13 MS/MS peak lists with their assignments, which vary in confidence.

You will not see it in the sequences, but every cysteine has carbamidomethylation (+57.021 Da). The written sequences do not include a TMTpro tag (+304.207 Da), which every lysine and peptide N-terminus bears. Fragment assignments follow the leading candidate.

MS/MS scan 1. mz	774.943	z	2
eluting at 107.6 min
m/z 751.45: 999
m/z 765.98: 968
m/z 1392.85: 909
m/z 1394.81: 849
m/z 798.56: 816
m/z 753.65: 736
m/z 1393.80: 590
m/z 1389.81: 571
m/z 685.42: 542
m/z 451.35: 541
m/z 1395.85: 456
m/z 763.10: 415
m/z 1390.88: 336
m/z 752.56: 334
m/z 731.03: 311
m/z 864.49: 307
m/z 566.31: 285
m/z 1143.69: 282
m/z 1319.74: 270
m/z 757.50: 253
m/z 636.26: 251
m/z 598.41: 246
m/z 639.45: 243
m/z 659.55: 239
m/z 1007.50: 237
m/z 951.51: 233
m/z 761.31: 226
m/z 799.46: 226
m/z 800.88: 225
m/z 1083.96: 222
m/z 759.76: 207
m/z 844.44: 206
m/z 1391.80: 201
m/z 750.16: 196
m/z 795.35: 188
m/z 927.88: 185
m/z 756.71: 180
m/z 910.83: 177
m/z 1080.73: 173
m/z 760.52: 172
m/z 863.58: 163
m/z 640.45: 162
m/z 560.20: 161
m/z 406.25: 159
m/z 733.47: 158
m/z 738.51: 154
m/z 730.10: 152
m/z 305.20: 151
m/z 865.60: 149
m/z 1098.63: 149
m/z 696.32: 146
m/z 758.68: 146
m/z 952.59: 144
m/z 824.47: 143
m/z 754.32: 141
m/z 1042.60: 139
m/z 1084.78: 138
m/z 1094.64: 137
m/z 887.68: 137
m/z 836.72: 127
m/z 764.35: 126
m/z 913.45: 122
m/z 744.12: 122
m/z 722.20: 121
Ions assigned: b1 at 406.25, y1 at 451.35, y2 at 598.41, b3 at 636.26, y3 at 685.42, b4-H2O at 733.47, b4 at 751.45, b4 isotope at 752.56, precursor-H2O^2+ at 765.98, y4 at 798.56, y4 isotope at 799.46, b5 at 864.49, b5 isotope at 865.60, y5 at 913.45, b6 at 951.51, b6 isotope at 952.59, y6 at 1042.60, b7 at 1098.63, y7 at 1143.69
First choice: TTEDLSFK
Chance of being right: 0.85
Close rivals: TETDLSFK (confidence 0.10)

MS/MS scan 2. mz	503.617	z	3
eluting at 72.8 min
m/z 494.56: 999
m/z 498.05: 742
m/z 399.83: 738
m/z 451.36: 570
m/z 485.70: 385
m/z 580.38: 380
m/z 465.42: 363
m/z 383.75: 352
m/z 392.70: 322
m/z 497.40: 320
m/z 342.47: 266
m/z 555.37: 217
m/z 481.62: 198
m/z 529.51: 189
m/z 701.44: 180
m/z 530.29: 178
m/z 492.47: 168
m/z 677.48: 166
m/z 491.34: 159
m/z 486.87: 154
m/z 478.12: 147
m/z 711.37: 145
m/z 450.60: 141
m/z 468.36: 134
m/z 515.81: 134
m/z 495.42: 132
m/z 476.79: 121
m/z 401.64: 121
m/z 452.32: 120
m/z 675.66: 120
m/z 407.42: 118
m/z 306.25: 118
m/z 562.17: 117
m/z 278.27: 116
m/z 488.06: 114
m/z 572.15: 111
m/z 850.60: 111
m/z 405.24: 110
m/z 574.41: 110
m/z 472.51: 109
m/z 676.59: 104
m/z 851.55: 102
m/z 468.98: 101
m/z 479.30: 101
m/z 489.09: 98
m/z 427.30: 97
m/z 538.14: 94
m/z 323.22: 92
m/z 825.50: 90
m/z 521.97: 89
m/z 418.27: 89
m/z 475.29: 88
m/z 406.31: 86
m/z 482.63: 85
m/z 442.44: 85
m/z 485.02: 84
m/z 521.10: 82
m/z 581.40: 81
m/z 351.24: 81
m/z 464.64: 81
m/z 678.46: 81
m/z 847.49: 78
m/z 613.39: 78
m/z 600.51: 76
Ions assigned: b2^2+ at 278.27, b4^2+ at 399.83, b1 at 418.27, y1 at 451.36, y1 isotope at 452.32, b5^2+ at 465.42, precursor-H2O^3+ at 498.05, b2 at 555.37, y2 at 580.38, y2 isotope at 581.40, y3 at 711.37, y4 at 825.50
First choice: LHENMEK
Chance of being right: 0.90
Close rivals: none close

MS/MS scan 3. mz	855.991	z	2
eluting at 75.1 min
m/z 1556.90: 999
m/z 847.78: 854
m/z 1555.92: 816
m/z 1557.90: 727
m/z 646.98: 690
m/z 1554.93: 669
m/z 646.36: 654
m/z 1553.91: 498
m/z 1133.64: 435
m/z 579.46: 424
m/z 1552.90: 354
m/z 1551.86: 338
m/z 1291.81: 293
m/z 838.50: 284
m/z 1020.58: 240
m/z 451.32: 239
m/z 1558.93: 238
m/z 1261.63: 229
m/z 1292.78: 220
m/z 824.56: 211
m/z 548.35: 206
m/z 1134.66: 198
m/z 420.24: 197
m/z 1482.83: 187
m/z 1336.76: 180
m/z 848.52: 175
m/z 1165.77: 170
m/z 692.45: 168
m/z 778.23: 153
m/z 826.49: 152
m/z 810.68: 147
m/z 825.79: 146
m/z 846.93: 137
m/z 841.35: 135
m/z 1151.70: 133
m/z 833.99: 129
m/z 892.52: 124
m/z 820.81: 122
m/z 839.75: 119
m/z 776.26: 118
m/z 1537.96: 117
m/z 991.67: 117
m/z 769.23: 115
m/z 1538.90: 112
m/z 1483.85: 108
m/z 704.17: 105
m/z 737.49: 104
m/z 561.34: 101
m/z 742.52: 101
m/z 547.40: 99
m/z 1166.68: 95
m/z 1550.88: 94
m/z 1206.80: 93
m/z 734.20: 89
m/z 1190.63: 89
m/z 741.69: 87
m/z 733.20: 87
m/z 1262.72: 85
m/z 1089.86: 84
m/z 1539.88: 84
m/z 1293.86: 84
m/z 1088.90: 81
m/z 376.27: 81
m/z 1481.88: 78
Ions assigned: none made
First choice: unidentified

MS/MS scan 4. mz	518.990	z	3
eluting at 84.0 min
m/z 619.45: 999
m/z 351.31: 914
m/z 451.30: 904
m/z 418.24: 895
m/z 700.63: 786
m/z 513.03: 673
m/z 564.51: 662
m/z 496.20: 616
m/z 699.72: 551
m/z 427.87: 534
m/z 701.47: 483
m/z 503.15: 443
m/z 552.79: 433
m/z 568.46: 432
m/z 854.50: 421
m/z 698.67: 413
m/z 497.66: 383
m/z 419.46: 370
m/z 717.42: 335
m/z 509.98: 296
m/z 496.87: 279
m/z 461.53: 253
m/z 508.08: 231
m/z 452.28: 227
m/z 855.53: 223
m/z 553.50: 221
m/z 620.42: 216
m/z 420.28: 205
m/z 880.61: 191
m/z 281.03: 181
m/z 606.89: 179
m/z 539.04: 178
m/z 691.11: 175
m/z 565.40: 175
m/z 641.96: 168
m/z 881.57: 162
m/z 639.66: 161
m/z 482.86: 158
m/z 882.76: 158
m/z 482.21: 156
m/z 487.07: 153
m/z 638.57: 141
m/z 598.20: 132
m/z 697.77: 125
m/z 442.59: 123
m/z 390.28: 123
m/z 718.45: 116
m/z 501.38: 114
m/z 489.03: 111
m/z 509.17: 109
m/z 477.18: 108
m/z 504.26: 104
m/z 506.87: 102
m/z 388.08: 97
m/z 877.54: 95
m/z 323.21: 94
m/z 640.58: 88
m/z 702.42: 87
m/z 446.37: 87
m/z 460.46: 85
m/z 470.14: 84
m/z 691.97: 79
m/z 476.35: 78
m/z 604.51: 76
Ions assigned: none made
First choice: not identified

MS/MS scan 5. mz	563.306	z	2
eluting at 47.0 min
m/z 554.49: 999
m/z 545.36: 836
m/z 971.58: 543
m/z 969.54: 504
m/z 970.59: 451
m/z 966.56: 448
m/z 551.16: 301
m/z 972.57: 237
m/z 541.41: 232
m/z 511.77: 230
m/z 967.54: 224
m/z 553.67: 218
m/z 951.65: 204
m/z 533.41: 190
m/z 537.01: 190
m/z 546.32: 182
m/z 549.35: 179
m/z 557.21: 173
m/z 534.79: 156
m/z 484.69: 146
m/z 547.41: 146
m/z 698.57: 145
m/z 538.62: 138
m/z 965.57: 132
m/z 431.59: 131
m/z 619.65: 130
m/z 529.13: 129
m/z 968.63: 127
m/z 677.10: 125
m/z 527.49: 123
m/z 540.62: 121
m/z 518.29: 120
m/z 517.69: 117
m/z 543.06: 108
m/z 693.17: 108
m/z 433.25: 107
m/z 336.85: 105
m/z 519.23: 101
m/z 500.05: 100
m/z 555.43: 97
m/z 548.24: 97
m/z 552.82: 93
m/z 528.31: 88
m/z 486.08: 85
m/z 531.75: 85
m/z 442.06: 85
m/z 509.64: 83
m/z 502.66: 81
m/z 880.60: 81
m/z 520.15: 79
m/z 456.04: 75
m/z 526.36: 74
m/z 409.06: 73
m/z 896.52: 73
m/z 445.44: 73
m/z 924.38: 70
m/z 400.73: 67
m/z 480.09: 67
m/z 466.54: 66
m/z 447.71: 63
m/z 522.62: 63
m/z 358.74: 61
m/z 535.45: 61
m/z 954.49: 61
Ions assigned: none made
First choice: no peptide assigned

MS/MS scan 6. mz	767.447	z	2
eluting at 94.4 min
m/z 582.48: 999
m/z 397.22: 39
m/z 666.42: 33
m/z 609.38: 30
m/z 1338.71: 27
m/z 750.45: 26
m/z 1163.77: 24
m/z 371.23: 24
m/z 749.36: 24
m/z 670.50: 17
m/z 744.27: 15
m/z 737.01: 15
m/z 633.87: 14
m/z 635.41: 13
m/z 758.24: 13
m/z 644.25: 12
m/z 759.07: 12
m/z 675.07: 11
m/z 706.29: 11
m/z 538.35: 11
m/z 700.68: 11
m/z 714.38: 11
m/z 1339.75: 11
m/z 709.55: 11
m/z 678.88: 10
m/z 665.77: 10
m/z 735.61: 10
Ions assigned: none made
First choice: not identified

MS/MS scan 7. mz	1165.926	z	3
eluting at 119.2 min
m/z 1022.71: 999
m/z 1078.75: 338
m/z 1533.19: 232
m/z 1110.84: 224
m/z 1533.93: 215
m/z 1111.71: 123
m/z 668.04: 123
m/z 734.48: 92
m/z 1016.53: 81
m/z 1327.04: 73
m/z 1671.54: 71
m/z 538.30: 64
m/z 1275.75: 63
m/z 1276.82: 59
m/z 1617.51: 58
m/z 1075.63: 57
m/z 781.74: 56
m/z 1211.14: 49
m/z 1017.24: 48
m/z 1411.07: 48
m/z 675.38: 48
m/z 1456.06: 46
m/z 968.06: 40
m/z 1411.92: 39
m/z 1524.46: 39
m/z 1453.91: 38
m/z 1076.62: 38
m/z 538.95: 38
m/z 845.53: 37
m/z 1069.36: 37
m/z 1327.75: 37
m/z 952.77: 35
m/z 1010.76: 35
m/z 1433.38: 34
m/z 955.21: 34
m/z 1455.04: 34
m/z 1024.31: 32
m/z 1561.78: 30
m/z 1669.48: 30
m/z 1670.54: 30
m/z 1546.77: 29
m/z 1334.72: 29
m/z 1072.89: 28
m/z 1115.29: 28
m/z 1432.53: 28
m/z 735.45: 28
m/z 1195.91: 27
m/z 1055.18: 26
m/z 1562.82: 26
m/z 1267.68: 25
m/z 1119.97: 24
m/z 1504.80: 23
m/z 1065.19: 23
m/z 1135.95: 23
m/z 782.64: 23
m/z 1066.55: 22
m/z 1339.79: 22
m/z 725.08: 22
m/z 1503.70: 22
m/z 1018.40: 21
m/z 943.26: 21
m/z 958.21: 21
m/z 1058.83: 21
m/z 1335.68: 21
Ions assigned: none made
First choice: no confident match

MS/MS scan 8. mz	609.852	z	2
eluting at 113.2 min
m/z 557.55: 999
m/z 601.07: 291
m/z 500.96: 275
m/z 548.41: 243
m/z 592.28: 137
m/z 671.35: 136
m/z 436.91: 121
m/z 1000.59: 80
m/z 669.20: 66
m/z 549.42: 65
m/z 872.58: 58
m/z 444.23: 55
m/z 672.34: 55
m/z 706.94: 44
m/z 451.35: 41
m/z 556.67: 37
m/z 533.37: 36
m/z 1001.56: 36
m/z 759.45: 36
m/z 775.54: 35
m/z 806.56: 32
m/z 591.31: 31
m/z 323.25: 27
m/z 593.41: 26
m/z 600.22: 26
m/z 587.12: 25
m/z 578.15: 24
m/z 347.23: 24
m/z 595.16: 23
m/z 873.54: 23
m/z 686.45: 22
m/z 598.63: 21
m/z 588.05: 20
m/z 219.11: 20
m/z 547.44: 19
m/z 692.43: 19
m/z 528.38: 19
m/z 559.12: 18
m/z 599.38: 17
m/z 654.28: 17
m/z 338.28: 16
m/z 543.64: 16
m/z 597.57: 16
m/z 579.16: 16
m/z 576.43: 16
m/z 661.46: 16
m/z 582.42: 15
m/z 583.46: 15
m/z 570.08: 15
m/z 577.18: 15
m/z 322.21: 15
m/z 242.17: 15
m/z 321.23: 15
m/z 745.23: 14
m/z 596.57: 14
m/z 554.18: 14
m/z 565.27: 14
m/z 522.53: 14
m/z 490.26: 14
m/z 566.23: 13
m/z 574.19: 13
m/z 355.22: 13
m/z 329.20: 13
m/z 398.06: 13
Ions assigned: y2 at 219.11, y3 at 347.23, b2 at 533.37, precursor-H2O^2+ at 601.07, y6 at 686.45, b4 at 759.45, b5 at 872.58, b5 isotope at 873.54, b6 at 1000.59, b6 isotope at 1001.56
First choice: VEPEIQLS
Chance of being right: 0.60
Close rivals: none close

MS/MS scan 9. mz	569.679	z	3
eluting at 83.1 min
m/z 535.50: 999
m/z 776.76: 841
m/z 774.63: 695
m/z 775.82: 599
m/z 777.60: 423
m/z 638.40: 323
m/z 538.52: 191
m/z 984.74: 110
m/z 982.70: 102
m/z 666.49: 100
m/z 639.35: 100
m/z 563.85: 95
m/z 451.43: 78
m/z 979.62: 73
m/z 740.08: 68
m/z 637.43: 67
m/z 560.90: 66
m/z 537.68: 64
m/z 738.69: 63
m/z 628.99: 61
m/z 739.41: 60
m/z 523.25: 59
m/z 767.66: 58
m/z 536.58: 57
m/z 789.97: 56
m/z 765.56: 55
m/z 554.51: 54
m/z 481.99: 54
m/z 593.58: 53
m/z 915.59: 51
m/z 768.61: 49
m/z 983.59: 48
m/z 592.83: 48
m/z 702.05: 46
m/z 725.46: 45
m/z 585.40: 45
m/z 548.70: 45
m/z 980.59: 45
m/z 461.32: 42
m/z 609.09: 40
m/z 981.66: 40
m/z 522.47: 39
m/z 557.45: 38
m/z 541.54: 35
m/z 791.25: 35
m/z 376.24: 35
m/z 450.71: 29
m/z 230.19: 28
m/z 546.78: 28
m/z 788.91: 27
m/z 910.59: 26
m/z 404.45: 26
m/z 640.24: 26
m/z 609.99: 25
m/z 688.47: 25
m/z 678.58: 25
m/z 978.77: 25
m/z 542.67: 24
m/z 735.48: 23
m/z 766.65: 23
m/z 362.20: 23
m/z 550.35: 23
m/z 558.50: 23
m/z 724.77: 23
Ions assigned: b1 at 376.24, y1 at 451.43, y2 at 522.47, b2 at 523.25, y4^2+ at 535.50, precursor-H2O^3+ at 563.85, y3 at 637.43, b3 at 638.40, b3 isotope at 639.35, y6^2+ at 666.49
First choice: AM(ox)DKDAK
Chance of being right: 0.50
Close rivals: none close

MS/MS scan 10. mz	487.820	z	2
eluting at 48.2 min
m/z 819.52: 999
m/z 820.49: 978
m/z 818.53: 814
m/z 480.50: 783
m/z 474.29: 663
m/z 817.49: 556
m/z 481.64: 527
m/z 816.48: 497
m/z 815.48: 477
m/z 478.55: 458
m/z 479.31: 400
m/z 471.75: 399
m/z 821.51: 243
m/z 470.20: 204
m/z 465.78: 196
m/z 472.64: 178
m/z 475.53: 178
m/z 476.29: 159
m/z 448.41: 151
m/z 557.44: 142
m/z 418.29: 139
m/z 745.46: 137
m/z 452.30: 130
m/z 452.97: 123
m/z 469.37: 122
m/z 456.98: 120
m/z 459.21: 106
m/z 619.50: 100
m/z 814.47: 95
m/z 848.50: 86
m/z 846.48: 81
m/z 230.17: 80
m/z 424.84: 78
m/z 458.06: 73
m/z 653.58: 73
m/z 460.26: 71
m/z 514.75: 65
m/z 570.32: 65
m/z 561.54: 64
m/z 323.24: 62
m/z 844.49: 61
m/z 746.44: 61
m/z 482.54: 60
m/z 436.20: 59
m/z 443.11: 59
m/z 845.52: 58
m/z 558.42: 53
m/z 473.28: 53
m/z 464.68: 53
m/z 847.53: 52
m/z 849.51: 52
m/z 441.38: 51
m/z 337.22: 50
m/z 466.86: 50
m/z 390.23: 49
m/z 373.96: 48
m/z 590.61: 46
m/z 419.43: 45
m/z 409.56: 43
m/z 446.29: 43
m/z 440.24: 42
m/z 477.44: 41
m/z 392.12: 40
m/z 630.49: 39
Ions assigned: none made
First choice: no confident match

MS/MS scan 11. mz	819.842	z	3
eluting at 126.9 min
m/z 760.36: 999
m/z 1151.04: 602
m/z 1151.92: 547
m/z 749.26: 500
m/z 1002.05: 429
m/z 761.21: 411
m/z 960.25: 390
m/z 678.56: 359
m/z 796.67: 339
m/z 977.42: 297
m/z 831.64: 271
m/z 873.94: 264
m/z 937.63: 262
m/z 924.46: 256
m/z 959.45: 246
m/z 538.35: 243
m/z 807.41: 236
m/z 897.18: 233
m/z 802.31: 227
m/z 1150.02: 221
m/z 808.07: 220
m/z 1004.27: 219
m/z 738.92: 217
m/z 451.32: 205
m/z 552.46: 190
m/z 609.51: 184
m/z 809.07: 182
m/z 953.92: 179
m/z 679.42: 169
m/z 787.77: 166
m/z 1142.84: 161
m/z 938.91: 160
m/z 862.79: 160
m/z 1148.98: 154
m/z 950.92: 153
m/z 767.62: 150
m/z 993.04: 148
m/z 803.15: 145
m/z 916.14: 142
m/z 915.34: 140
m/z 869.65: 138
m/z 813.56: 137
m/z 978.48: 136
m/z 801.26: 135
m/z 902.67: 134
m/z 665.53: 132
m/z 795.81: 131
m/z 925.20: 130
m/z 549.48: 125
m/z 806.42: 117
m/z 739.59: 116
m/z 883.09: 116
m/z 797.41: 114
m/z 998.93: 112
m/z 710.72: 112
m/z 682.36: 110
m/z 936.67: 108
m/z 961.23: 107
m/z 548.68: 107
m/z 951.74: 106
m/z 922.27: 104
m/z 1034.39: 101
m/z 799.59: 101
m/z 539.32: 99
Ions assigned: y1 at 451.32, y2 at 552.46, y3 at 665.53, y4 at 796.67, b10^2+ at 831.64, b11^2+ at 897.18, b12^2+ at 953.92, b13^2+ at 1004.27
First choice: LKQSQGILNAMITK
Chance of being right: 0.65
Close rivals: none close

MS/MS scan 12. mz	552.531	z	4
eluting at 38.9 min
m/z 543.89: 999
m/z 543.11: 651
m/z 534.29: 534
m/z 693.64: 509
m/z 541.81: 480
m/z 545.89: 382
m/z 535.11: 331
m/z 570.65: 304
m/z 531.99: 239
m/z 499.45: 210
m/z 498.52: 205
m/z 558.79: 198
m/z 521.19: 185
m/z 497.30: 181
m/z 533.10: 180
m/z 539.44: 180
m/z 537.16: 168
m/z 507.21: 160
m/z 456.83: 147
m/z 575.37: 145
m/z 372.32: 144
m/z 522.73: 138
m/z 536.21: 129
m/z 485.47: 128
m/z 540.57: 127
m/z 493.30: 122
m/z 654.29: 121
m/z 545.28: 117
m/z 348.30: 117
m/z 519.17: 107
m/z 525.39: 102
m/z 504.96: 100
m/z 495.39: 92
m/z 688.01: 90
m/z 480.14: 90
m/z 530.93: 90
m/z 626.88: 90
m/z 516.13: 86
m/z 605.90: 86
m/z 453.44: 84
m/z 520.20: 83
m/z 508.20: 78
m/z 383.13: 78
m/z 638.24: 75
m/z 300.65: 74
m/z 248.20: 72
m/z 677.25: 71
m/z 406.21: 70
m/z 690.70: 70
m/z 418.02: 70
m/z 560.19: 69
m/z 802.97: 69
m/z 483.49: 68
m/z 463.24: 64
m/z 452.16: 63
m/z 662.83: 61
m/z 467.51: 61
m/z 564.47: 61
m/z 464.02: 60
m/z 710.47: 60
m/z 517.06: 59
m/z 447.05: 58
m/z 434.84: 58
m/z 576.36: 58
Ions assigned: none made
First choice: no peptide assigned

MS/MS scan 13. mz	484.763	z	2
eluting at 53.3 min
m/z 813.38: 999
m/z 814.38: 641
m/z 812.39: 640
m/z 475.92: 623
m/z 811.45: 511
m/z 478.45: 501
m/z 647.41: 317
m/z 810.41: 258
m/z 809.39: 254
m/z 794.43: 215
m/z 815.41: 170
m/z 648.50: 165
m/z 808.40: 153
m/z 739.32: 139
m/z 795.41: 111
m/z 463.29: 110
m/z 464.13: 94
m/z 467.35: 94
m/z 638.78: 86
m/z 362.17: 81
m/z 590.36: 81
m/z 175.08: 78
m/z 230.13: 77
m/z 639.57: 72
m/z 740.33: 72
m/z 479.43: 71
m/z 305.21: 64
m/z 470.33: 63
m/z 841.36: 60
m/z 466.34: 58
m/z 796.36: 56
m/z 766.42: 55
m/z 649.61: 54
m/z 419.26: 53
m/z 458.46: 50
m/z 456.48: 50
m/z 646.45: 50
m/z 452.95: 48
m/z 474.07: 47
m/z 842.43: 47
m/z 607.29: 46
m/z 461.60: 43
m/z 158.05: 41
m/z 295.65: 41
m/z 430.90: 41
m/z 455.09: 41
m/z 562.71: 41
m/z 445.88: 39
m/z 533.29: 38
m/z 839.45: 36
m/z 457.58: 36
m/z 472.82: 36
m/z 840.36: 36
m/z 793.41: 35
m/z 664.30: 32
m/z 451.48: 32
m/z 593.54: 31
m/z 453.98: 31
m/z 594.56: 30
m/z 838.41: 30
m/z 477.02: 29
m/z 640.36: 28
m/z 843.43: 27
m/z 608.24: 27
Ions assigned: y1-NH3 at 158.05, y1 at 175.08, y2-NH3 at 305.21, b1 at 362.17, precursor-H2O^2+ at 475.92, b5 at 590.36, y7 at 607.29, b6 at 647.41, b6 isotope at 648.50, b7 at 794.43, b7 isotope at 795.41
First choice: GGGGGGFR
Chance of being right: 0.85
Close rivals: none close

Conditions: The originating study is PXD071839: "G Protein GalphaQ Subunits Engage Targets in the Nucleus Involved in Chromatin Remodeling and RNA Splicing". Derived from Homo sapiens. The sample: strain: HEK293A; material: cells; extract: streptavidin pulldown of biotinylated proteins; multiplexed conditions: Galphaq(Q209L)-TurboID, Galphaq(wild type)-TurboID, TurboID-CaaX control. The proteins were cleaved with trypsin. Instrument and fragmentation method: Orbitrap Fusion, CID. Fragment m/z values are accurate only to about 0.5.